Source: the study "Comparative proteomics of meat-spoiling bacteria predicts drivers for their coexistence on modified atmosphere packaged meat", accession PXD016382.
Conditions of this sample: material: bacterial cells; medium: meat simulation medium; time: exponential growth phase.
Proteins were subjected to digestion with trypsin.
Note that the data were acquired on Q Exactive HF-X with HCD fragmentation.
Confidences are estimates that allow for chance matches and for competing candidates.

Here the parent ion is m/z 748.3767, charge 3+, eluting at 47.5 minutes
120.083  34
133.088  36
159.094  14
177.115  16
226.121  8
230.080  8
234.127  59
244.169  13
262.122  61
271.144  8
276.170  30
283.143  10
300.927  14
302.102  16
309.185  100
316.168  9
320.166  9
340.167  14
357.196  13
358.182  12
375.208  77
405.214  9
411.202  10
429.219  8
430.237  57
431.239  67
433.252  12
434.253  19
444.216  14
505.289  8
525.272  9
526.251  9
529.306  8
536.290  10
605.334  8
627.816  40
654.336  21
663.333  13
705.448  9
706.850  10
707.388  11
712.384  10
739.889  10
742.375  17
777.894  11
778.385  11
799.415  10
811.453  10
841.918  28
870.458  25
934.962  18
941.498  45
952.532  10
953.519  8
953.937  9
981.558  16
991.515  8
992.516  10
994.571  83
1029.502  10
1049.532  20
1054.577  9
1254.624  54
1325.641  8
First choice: NFLWGAAASAPQTEGHSLSNGK
How sure: 99%
Elemental formula: C98H147N29O32
Precursor error: +14.1 ppm
Matched intensity: 39%
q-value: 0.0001
Measured neutral mass: 2242.108 Da
Fragment annotation: 120.08 -> immonium F, 159.09 -> immonium W, 234.13 -> a2, 262.12 -> b2, 271.14 -> internal-GAAA, 357.20 -> b3-H2O, 358.18 -> b3-NH3, 375.21 -> b3, 405.21 -> y4, 605.33 -> y6, 627.82 -> y12²⁺, 654.34 -> y13-H2O²⁺, 663.33 -> y13²⁺, 706.85 -> y14²⁺, 742.38 -> y15²⁺, 777.89 -> y16²⁺, 799.42 -> y8, 841.92 -> y18²⁺, 934.96 -> y19²⁺, 1029.50 -> y10, 1254.62 -> y12